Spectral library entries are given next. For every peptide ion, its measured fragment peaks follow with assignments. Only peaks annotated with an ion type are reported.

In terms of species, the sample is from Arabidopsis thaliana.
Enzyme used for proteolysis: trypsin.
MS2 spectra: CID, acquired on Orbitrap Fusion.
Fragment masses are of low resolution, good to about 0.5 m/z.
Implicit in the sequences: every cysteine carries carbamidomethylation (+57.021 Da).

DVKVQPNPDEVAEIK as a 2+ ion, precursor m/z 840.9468
442.4 (rel. int. 272) "b_4",
559.3 (rel. int. 253) "y_5",
570.3 (rel. int. 445) "b_5",
734.1 (rel. int. 206) "y_13++",
783.5 (rel. int. 886) "y_14++",
803.2 (rel. int. 482) "y_7",
831.9 (rel. int. 195) "prec-H2O++",
1111.6 (rel. int. 1000) "y_10",
1112.7 (rel. int. 334) "y_10 13C",
1239.6 (rel. int. 193) "y_11"
Assignment confidence: 99%